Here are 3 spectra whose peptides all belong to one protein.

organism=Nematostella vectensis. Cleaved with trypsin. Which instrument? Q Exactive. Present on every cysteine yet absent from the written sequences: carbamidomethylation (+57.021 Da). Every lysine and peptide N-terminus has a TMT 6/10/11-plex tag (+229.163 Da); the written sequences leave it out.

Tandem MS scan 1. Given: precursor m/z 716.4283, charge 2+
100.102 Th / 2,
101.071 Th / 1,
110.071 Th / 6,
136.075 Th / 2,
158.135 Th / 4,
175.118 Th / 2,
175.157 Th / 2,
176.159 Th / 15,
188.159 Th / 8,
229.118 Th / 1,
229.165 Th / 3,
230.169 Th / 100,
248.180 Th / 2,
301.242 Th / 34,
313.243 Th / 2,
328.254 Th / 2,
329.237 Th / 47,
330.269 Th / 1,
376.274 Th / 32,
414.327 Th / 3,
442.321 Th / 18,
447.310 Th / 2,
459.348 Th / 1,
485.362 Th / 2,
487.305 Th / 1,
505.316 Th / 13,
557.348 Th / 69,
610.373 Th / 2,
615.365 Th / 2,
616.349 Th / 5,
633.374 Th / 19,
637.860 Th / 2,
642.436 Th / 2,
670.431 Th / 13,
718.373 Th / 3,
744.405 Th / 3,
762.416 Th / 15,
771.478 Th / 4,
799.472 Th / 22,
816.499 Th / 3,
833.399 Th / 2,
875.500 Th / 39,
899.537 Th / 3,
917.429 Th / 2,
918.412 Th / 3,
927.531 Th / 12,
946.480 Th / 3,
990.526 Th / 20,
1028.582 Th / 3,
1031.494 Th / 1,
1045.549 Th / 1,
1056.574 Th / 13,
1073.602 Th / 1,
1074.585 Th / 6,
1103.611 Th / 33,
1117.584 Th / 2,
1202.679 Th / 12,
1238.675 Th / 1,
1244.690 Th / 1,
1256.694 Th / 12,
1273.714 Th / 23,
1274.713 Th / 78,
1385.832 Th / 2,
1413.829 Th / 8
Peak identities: [(230.169, "cleaved tag"), (557.348, "b3"), (329.237, "b1"), (875.500, "y5"), (301.242, "a1"), (1103.611, "y7"), (376.274, "y1"), (799.472, "b5"), (990.526, "y6"), (633.374, "y3"), (442.321, "b2"), (762.416, "y4"), (505.316, "y2"), (670.431, "b4"), (1056.574, "b7"), (927.531, "b6"), (616.349, "y3-NH3"), (771.478, "a5"), (1028.582, "a7"), (744.405, "y4-H2O"), (414.327, "a2"), (899.537, "a6"), (642.436, "a4"), (615.365, "y3-H2O"), (101.071, "Q immonium"), (229.118, "int. LD"), (487.305, "y2-H2O")]
Top hit: VLDLEQEK
Estimated confidence: firm, 99%
Not ruled out: none

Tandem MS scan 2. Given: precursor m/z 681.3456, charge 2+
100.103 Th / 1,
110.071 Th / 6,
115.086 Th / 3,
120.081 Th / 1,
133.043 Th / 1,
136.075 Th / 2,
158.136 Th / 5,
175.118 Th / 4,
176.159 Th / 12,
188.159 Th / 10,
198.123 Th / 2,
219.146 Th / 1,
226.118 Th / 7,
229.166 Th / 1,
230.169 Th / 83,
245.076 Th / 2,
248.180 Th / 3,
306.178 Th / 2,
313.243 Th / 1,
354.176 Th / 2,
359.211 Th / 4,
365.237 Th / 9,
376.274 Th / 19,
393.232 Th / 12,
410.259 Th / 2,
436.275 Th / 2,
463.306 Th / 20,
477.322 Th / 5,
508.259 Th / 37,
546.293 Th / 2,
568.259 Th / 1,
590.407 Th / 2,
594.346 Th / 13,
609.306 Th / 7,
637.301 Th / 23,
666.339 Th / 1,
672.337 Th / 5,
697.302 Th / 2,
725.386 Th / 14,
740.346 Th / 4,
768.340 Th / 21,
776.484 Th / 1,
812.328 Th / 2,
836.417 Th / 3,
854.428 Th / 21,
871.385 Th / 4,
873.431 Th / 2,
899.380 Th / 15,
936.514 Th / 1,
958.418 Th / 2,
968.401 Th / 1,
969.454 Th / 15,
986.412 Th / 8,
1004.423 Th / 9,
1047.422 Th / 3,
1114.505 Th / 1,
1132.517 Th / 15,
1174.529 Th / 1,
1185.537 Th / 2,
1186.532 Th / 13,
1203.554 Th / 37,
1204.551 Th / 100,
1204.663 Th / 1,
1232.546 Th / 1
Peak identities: [(230.169, "cleaved tag"), (508.259, "b2"), (637.301, "b3"), (768.340, "b4"), (854.428, "y5"), (463.306, "y2"), (376.274, "y1"), (969.454, "y6"), (899.380, "b5"), (725.386, "y4"), (594.346, "y3"), (393.232, "b1"), (365.237, "a1"), (986.412, "b6"), (609.306, "a3"), (672.337, "parent-H2O^2"), (871.385, "a5"), (740.346, "a4"), (836.417, "y5-H2O"), (136.075, "Y immonium"), (958.418, "a6"), (968.401, "b6-H2O")]
Top hit: YDEMMSK
Estimated confidence: firm, 99%
Not ruled out: none

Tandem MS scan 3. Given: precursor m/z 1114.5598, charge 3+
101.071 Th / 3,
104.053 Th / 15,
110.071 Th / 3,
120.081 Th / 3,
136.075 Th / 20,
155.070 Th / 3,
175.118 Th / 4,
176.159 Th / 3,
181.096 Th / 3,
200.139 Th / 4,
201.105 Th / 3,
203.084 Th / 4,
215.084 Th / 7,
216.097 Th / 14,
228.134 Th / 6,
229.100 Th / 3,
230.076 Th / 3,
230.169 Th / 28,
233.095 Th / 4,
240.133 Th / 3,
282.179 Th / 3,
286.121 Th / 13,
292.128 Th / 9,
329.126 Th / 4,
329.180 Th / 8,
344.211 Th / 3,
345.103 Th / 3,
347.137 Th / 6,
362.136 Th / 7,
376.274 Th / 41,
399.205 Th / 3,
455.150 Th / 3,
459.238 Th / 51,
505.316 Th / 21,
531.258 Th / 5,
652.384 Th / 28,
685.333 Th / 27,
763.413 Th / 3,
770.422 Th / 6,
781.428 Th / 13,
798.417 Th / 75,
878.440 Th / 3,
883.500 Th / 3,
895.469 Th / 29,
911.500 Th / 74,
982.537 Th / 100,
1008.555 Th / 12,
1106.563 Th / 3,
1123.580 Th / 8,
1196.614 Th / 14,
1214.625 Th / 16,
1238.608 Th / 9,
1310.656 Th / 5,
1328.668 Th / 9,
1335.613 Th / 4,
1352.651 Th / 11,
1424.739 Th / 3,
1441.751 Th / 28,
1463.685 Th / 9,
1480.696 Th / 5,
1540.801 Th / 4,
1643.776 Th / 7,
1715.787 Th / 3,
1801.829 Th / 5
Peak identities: [(982.537, "b7"), (798.417, "b5"), (911.500, "b6"), (459.238, "b2"), (376.274, "y1"), (895.469, "y5"), (1441.751, "b11"), (230.169, "cleaved tag"), (652.384, "y3"), (685.333, "b4"), (505.316, "y2"), (136.075, "Y immonium"), (1214.625, "b9"), (104.053, "M immonium"), (1196.614, "b9-H2O"), (216.097, "int. TN"), (781.428, "y4"), (1008.555, "y6"), (1352.651, "y9"), (292.128, "int. YQ"), (1463.685, "y10-NH3"), (1328.668, "b10"), (1238.608, "y8"), (1123.580, "y7"), (329.180, "int. TNL"), (1643.776, "y11"), (215.084, "int. MT-H2O"), (347.137, "int. MTN"), (770.422, "a5"), (228.134, "int. NL"), (1310.656, "b10-H2O"), (1801.829, "y13"), (1480.696, "y10"), (233.095, "int. MT"), (200.139, "int. NL-CO"), (203.084, "int. AM"), (1335.613, "y9-NH3"), (329.126, "int. MTN-H2O"), (763.413, "y4-H2O"), (344.211, "b1"), (345.103, "int. NDD"), (878.440, "y5-NH3"), (120.081, "F immonium"), (883.500, "a6"), (1106.563, "y7-NH3"), (101.071, "Q immonium"), (230.076, "int. ND")]
Top hit: NDPEILAMTNLVSAYQNDDINEFEK
Estimated confidence: firm, 99%
Not ruled out: none

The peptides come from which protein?
COP9 signalosome complex subunit 2 (NEMVEDRAFT_v1g160233, A7RLS7).

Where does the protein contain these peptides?
VLDLEQEK (57-64), YDEMMSK (85-91), NDPEILAMTNLVSAYQNDDINEFEK (292-316).

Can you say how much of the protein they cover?
Together they cover 40 out of 431 residues (9%).